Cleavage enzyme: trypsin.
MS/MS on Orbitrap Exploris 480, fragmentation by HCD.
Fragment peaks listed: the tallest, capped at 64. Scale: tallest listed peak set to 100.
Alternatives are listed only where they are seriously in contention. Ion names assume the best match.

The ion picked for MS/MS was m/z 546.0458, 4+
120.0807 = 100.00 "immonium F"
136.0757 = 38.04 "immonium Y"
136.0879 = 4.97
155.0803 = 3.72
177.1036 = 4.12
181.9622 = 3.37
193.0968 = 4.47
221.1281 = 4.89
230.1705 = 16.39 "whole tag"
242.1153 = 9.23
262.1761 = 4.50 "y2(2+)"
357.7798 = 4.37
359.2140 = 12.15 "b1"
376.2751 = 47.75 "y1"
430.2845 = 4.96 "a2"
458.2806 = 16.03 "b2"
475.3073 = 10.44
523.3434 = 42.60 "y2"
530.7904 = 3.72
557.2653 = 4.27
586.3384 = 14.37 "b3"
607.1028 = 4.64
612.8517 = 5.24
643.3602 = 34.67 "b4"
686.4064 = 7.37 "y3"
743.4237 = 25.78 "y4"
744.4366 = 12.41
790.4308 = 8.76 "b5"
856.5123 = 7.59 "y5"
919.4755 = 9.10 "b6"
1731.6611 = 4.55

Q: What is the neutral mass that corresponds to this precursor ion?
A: 2180.154 Da = 4 × (m/z − 1.00728).

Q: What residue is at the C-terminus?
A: Lysine, K.

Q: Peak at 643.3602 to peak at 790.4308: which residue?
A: The peaks are 147.0706 apart, matching phenylalanine (F) with residue mass 147.0684.

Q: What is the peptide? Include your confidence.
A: [+229.1629]-EVQGFESATFLGYFK[+229.1629]
Confidence: secure

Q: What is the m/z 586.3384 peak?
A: m/z: 586.3384 | Ion: b3 | Description: the first 3 residues (EVQ), charge 1+

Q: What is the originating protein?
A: Gelsolin (GSN, P06396), residues 148 to 162 (other genes whose proteins hold it: 1).

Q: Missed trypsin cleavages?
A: No missed cleavages.